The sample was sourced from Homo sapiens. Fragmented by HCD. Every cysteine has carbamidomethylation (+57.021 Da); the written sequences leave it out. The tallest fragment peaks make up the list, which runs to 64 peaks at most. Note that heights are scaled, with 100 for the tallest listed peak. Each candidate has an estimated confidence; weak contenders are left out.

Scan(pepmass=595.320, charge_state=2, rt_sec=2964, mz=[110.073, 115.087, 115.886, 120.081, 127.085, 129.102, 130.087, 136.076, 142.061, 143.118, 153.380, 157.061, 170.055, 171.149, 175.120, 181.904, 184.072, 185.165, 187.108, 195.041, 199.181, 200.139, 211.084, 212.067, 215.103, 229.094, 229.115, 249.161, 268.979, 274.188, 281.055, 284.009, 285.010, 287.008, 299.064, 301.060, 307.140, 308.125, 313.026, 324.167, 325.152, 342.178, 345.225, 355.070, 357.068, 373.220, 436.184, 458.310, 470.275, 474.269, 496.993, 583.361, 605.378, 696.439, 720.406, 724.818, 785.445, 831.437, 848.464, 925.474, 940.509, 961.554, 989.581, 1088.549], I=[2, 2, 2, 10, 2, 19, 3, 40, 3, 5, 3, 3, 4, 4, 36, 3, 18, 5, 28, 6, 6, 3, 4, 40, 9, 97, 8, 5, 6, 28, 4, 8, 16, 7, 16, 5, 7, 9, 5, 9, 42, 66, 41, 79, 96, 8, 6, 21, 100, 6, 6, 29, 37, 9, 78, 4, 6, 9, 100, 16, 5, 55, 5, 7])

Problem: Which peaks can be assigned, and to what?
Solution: 175.120 is y1; 274.188 is y2; 345.225 is y3; 458.310 is y4; 605.378 is y5; 720.406 is y6; 848.464 is y7; 961.554 is y8; 229.094 is b2; 342.178 is b3; 831.437 is y7-17; 211.084 is b2-18; 212.067 is b2-17; 324.167 is b3-18; 325.152 is b3-17; 120.081 is imm. F

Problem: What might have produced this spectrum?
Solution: NNLQDFLAVR - very high, 99%

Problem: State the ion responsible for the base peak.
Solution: Peak at m/z 848.464, assigned y7: the last 7 residues (QDFLAVR), charge 1+.

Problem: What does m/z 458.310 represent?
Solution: Peak m/z 458.310 -> y4: the last 4 residues (LAVR), charge 1+.

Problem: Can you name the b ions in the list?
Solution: b2 and b3.